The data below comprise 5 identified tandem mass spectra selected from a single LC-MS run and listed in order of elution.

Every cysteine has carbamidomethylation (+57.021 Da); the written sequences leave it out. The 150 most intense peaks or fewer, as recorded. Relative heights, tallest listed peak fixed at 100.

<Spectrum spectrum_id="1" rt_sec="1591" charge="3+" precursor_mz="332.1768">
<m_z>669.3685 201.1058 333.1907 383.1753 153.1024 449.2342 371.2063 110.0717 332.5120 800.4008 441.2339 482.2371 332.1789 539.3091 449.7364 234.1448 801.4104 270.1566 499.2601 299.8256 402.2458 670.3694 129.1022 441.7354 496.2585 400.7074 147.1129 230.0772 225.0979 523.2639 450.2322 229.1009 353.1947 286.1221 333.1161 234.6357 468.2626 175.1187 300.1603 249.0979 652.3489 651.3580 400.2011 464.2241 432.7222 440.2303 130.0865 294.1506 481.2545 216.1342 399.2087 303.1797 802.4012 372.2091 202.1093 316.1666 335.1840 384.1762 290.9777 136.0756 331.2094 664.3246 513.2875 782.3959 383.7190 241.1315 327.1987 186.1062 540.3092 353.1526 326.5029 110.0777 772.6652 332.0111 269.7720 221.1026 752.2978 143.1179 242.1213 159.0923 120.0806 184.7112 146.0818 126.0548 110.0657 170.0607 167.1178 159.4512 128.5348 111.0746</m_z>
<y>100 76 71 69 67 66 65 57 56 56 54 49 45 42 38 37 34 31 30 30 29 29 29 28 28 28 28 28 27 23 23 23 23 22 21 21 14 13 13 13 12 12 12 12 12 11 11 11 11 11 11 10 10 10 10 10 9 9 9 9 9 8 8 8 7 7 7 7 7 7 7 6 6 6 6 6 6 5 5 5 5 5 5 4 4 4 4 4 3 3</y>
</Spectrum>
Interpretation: PPMGIQHSK
Posterior probability: 99%
Not ruled out: nothing close
Modifications: none
Formula: C43H71N13O12S
Monoisotopic mass: 993.5066 Da
Protein: Protein Cripto (CRIPTO, P13385)
Stretches of unproven order: none
Annotated peaks:
- 147.1129: y1
- 234.1448: y2
- 371.2063: y3
- 186.1062: y3++
- 499.2601: y4
- 669.3685: y6
- 335.1840: y6++
- 800.4008: y7
- 400.7074: y7++
- 449.2342: y8++
- 299.8256: y8+++
- 383.1753: b4
- 496.2585: b5
- 129.1022: y1-H2O
- 130.0865: y1-NH3
- 216.1342: y2-H2O
- 353.1947: y3-H2O
- 481.2545: y4-H2O
- 482.2371: y4-NH3
- 241.1315: y4-H2O++
- 651.3580: y6-H2O
- 782.3959: y7-H2O
- 440.2303: y8-H2O++
- 167.1178: a2
- 468.2626: a5
- 326.5029: p-NH3+++
- 332.1789: p+++
- 201.1058: int PM-CO
- 225.0979: int HS
- 229.1009: int PM
- 286.1221: int PMG
- 399.2087: int PMGI
- 664.3246: int PMGIQH
- 110.0717: immonium H
- 111.0746: immonium H M+1
- 202.1093: int PM-CO M+1
- 300.1603: y8+++ M+1
- 332.5120: p+++ M+1
- 372.2091: y3 M+1
- 384.1762: b4 M+1
- 449.7364: y8++ M+1
- 670.3694: y6 M+1
- 801.4104: y7 M+1

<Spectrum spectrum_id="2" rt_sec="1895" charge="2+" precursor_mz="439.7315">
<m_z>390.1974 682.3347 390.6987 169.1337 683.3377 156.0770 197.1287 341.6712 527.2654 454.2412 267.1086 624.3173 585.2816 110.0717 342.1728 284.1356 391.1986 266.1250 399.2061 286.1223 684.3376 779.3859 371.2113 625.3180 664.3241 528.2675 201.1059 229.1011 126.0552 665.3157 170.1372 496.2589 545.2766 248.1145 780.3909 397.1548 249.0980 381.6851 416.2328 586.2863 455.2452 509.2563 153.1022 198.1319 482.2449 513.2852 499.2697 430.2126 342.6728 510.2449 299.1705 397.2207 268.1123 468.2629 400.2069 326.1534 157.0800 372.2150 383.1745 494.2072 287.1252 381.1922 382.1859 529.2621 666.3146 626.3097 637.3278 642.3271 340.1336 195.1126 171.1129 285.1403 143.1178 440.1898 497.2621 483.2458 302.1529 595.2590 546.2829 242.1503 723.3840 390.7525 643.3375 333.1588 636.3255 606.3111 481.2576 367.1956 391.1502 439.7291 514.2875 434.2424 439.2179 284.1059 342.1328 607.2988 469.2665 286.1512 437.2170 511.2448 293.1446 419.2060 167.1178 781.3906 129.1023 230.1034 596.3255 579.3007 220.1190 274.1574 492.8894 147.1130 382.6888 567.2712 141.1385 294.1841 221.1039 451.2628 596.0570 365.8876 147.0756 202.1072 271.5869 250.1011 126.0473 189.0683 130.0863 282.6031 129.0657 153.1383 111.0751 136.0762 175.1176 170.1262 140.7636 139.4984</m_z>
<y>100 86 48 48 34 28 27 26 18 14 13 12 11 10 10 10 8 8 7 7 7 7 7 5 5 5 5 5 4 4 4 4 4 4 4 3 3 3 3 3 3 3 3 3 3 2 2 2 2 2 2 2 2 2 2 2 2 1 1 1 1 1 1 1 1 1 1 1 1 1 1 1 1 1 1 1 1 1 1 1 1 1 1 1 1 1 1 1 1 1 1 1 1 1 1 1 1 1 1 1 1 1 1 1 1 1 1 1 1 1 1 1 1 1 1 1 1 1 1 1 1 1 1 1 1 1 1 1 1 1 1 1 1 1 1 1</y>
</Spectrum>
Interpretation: VPPMGIQH
Posterior probability: 99%
Not ruled out: nothing close
Modifications: none
Formula: C39H63N11O10S
Monoisotopic mass: 877.4480 Da
Protein: Protein Cripto (CRIPTO, P13385)
Stretches of unproven order: none
Annotated peaks:
- 156.0770: y1
- 284.1356: y2
- 397.2207: y3
- 454.2412: y4
- 585.2816: y5
- 293.1446: y5++
- 682.3347: y6
- 341.6712: y6++
- 779.3859: y7
- 390.1974: y7++
- 197.1287: b2
- 294.1841: b3
- 482.2449: b5
- 723.3840: b7
- 266.1250: y2-H2O
- 267.1086: y2-NH3
- 437.2170: y4-NH3
- 333.1588: y6-NH3++
- 381.6851: y7-NH3++
- 169.1337: a2
- 439.7291: p++
- 143.1178: int GI-CO
- 167.1178: int PP-CO
- 171.1129: int GI
- 189.0683: int MG
- 195.1126: int PP
- 201.1059: int PM-CO
- 229.1011: int PM
- 242.1503: int IQ
- 286.1223: int PMG
- 299.1705: int GIQ
- 302.1529: int MGI
- 326.1534: int PPM
- 383.1745: int PPMG
- 399.2061: int PMGI
- 430.2126: int MGIQ
- 496.2589: int PPMGI
- 527.2654: int PMGIQ
- 624.3173: int PPMGIQ
- 110.0717: immonium H
- 111.0751: immonium H M+1
- 157.0800: y1 M+1
- 170.1372: a2 M+1
- 198.1319: b2 M+1
- 202.1072: int PM-CO M+1
- 230.1034: int PM M+1
- 268.1123: y2-NH3 M+1
- 285.1403: y2 M+1
- 287.1252: int PMG M+1
- 342.1728: y6++ M+1
- 342.6728: y6++ M+2
- 382.1859: y7-NH3++ M+1
- 382.6888: y7-NH3++ M+2
- 390.6987: y7++ M+1
- 391.1986: y7++ M+2
- 400.2069: int PMGI M+1
- 455.2452: y4 M+1
- 483.2458: b5 M+1
- 497.2621: int PPMGI M+1
- 528.2675: int PMGIQ M+1
- 586.2863: y5 M+1
- 625.3180: int PPMGIQ M+1
- 683.3377: y6 M+1
- 684.3376: y6 M+2
- 780.3909: y7 M+1
- 781.3906: y7 M+2

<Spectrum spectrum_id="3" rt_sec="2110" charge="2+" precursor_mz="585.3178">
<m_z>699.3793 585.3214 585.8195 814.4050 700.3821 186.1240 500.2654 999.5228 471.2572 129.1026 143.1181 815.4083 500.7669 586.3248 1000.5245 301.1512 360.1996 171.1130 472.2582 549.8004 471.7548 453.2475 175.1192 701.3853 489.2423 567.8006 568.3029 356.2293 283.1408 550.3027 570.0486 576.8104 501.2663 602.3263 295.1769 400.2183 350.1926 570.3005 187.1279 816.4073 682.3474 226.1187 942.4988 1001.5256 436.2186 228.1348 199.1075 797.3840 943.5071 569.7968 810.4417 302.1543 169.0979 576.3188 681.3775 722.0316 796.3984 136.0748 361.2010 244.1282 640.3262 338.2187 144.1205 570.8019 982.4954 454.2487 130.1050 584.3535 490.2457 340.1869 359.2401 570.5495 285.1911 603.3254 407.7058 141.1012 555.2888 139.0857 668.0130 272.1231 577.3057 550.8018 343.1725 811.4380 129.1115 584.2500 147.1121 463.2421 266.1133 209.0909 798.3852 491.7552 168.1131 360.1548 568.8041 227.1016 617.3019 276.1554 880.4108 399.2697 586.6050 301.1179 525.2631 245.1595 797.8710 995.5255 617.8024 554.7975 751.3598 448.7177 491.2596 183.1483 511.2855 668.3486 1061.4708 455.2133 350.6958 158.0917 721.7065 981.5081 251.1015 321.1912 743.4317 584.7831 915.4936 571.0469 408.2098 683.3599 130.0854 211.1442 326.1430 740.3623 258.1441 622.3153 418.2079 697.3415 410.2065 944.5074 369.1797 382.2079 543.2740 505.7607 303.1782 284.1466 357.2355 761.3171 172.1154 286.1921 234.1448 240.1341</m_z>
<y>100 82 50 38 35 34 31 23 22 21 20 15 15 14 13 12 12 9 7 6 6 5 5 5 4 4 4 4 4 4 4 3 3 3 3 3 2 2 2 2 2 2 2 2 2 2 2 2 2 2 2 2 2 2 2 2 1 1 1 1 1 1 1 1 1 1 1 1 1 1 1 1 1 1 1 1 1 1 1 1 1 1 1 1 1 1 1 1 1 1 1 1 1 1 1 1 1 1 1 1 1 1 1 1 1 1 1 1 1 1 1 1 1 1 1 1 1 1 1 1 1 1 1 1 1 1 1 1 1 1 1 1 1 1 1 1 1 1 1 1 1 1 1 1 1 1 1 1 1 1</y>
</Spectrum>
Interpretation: AVGKDPLEGQR
Posterior probability: 99%
Not ruled out: nothing close
Modifications: none
Formula: C49H84N16O17
Monoisotopic mass: 1168.6200 Da
Protein: AH receptor-interacting protein (AIP, O00170)
Stretches of unproven order: none
Annotated peaks:
- 175.1192: y1
- 303.1782: y2
- 360.1996: y3
- 489.2423: y4
- 602.3263: y5
- 699.3793: y6
- 350.1926: y6++
- 814.4050: y7
- 407.7058: y7++
- 942.4988: y8
- 999.5228: y9
- 500.2654: y9++
- 549.8004: y10++
- 171.1130: b2
- 228.1348: b3
- 356.2293: b4
- 471.2572: b5
- 810.4417: b8
- 995.5255: b10
- 158.0917: y1-NH3
- 343.1725: y3-NH3
- 682.3474: y6-NH3
- 796.3984: y7-H2O
- 797.3840: y7-NH3
- 463.2421: y8-NH3++
- 981.5081: y9-H2O
- 982.4954: y9-NH3
- 491.2596: y9-H2O++
- 491.7552: y9-NH3++
- 338.2187: b4-H2O
- 453.2475: b5-H2O
- 143.1181: a2
- 576.3188: p-H2O++
- 576.8104: p-NH3++
- 585.3214: p++
- 183.1483: int PL-CO
- 186.1240: int GK
- 211.1442: int PL
- 244.1282: int KD
- 285.1911: int VGK
- 301.1512: int GKD
- 340.1869: int PLE
- 400.2183: int VGKD
- 455.2133: int DPLE
- 144.1205: a2 M+1
- 172.1154: b2 M+1
- 187.1279: int GK M+1
- 286.1921: int VGK M+1
- 302.1543: int GKD M+1
- 350.6958: y6++ M+1
- 357.2355: b4 M+1
- 361.2010: y3 M+1
- 408.2098: y7++ M+1
- 454.2487: b5-H2O M+1
- 472.2582: b5 M+1
- 490.2457: y4 M+1
- 500.7669: y9++ M+1
- 501.2663: y9++ M+2
- 550.3027: y10++ M+1
- 550.8018: y10++ M+2
- 585.8195: p++ M+1
- 586.3248: p++ M+2
- 603.3254: y5 M+1
- 700.3821: y6 M+1
- 701.3853: y6 M+2
- 798.3852: y7-NH3 M+1
- 811.4380: b8 M+1
- 815.4083: y7 M+1
- 816.4073: y7 M+2
- 943.5071: y8 M+1
- 944.5074: y8 M+2
- 1000.5245: y9 M+1
- 1001.5256: y9 M+2

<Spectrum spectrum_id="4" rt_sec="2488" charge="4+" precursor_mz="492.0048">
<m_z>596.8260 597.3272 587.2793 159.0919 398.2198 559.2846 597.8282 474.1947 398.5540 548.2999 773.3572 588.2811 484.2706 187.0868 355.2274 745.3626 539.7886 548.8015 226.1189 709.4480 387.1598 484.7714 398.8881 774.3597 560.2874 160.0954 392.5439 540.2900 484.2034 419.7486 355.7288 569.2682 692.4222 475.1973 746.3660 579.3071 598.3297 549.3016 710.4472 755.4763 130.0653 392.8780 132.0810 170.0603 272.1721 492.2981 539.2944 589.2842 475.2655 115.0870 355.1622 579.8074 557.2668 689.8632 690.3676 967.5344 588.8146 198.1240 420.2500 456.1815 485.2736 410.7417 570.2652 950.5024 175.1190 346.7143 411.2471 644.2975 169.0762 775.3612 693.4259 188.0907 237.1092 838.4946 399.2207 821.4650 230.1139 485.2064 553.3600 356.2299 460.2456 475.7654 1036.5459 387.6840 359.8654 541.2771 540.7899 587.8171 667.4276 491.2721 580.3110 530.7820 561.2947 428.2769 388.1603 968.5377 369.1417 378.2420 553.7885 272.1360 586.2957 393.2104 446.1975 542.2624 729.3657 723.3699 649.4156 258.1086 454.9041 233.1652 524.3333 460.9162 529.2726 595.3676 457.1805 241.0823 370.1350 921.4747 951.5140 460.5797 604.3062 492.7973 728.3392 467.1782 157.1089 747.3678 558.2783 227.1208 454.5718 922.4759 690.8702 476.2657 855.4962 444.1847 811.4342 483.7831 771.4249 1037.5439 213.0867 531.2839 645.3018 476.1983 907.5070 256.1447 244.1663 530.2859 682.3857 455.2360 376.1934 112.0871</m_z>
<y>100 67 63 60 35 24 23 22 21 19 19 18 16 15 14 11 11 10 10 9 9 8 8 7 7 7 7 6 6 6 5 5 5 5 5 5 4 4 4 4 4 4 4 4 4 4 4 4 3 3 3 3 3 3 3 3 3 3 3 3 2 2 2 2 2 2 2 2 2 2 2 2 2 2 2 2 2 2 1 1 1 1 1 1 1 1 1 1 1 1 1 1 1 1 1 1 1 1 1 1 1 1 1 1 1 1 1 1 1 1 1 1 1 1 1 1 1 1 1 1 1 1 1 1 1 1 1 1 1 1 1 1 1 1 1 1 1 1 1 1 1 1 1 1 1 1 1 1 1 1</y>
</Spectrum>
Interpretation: RDDSIWPQEEPAIRPR
Posterior probability: 99%
Not ruled out: nothing close
Modifications: none
Formula: C85H133N27O27
Monoisotopic mass: 1963.9864 Da
Stretches of unproven order: R1-D2, P11-I13
Annotated peaks:
- 175.1190: y1
- 272.1721: y2
- 428.2769: y3
- 709.4480: y6
- 355.2274: y6++
- 838.4946: y7
- 419.7486: y7++
- 967.5344: y8
- 484.2706: y8++
- 548.2999: y9++
- 596.8260: y10++
- 398.2198: y10+++
- 689.8632: y11++
- 460.2456: y11+++
- 272.1360: b2
- 387.1598: b3
- 474.1947: b4
- 587.2793: b5
- 773.3572: b6
- 157.1089: y1-H2O
- 524.3333: y4-NH3
- 595.3676: y5-NH3
- 692.4222: y6-NH3
- 346.7143: y6-NH3++
- 821.4650: y7-NH3
- 410.7417: y7-H2O++
- 950.5024: y8-NH3
- 475.2655: y8-H2O++
- 539.2944: y9-H2O++
- 539.7886: y9-NH3++
- 587.8171: y10-H2O++
- 370.1350: b3-NH3
- 456.1815: b4-H2O
- 569.2682: b5-H2O
- 446.1975: a4
- 559.2846: a5
- 745.3626: a6
- 198.1240: int PQ-CO
- 226.1189: int PQ
- 230.1139: int QE-CO
- 258.1086: int QE
- 355.1622: int PQE
- 484.2034: int PQEE
- 112.0871: immonium R-NH3
- 159.0919: immonium W
- 160.0954: immonium W M+1
- 227.1208: int PQ M+1
- 355.7288: y6++ M+1
- 356.2299: y6++ M+2
- 388.1603: b3 M+1
- 398.5540: y10+++ M+1
- 398.8881: y10+++ M+2
- 399.2207: y10+++ M+3
- 411.2471: y7-H2O++ M+1
- 420.2500: y7++ M+1
- 457.1805: b4-H2O M+1
- 460.5797: y11+++ M+1
- 460.9162: y11+++ M+2
- 475.1973: b4 M+1
- 475.7654: y8-H2O++ M+1
- 476.1983: b4 M+2
- 476.2657: y8-H2O++ M+2
- 484.7714: y8++ M+1
- 485.2064: int PQEE M+1
- 485.2736: y8++ M+2
- 540.2900: y9-NH3++ M+1
- 540.7899: y9-NH3++ M+2
- 548.8015: y9++ M+1
- 549.3016: y9++ M+2
- 560.2874: a5 M+1
- 561.2947: a5 M+2
- 588.2811: b5 M+1
- 589.2842: b5 M+2
- 597.3272: y10++ M+1
- 597.8282: y10++ M+2
- 598.3297: y10++ M+3
- 690.3676: y11++ M+1
- 690.8702: y11++ M+2
- 693.4259: y6-NH3 M+1
- 710.4472: y6 M+1
- 746.3660: a6 M+1
- 747.3678: a6 M+2
- 774.3597: b6 M+1
- 775.3612: b6 M+2
- 951.5140: y8-NH3 M+1
- 968.5377: y8 M+1

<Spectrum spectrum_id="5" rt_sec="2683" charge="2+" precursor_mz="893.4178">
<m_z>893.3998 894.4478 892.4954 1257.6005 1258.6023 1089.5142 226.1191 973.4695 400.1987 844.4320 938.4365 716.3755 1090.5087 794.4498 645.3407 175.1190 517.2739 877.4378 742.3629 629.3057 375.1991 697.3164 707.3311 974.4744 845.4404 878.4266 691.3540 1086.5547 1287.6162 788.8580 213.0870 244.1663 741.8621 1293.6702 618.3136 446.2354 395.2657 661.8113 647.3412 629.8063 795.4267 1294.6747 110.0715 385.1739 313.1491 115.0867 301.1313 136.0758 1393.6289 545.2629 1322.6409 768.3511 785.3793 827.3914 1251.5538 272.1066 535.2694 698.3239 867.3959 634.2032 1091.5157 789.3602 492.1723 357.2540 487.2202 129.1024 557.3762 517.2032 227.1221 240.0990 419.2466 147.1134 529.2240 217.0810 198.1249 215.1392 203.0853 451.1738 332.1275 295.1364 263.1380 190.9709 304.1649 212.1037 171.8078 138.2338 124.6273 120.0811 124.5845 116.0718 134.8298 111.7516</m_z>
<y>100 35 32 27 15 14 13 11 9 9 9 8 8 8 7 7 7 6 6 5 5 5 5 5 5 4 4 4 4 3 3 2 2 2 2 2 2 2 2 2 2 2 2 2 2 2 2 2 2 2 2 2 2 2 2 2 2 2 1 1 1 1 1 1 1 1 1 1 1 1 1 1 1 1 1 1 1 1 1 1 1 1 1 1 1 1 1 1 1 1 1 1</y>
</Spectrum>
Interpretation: [+43.0058]-PSEAANSLEQAQAAAER
Posterior probability: 90%
Not ruled out: nothing close
Modifications: carbamylation on the N-terminus
Formula: C71H116N24O30
Monoisotopic mass: 1784.8289 Da
Protein: Multifunctional protein CAD (CAD, P27708)
Stretches of unproven order: P1-A5, N6-S7
Annotated peaks:
- 175.1190: y1
- 304.1649: y2
- 375.1991: y3
- 446.2354: y4
- 517.2739: y5
- 645.3407: y6
- 716.3755: y7
- 844.4320: y8
- 973.4695: y9
- 1086.5547: y10
- 1287.6162: y12
- 827.3914: y8-NH3
- 535.2694: y10-NH3++
- 1251.5538: b12-H2O
- 1393.6289: b14-H2O
- 845.4404: y8 M+1
- 974.4744: y9 M+1

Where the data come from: Sample from Homo sapiens. Fragmentation = HCD.